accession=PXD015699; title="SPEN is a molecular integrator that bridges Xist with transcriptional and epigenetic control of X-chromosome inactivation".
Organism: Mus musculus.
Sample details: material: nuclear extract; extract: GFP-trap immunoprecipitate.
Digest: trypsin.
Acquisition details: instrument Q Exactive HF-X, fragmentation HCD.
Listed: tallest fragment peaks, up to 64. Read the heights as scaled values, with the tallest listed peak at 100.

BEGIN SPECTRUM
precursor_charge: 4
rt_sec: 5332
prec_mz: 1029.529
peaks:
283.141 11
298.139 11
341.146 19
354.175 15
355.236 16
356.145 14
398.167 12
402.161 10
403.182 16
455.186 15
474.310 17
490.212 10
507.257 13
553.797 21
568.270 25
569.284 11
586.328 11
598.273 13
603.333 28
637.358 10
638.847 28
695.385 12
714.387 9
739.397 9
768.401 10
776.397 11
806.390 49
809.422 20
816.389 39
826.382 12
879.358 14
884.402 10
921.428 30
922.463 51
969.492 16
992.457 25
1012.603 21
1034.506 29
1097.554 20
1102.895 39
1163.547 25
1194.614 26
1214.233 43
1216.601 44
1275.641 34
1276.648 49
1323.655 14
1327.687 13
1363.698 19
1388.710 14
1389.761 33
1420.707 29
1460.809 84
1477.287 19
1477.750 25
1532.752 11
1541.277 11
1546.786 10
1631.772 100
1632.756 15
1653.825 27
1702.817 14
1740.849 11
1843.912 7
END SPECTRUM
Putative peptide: LQLGGPAGDPQQIDAYLEDLLKEDRLPTALHEKSPESA
Conf.: 90%
Modifications: none; Matched intensity: 31%; Bonds covered: 11 of 37; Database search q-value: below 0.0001; Protein match: MORC family CW-type zinc finger protein 1 (Morc1, Q9WVL5); Position in protein: 913-950; Measured neutral mass: 4114.087 Da; Order not shown by the fragments: L1-L3, G4-A7, G8-D9, P10-Q11, D14-A15, Y16-D24, R25-L30, H31-K33, P35-A38
Fragment annotation: 403.182 y4 | 490.212 y5 +S | 884.402 y8 +HEK | 768.401 y14^2 | 1327.687 y23^2 | 1420.707 y25^2 +DA | 1477.287 y26^2 +I | 1541.277 y27^2 +Q | 1653.825 y29^2 +PQ | 1102.895 y29^3 | 355.236 b3 +LQL | 637.358 b7 | 809.422 b9 +GD | 1034.506 b11 +PQ | 1275.641 b13 +QI | 1532.752 y27-NH3^2 | 1702.817 y30-NH3^2 | 1843.912 y34-NH3^2 | 1740.849 b32-NH3^2 | 283.141 int(GGPA) | 341.146 int(DPQ) | 354.175 int(PQQ) | 398.167 int(GDPQ) | 1276.648 b13+i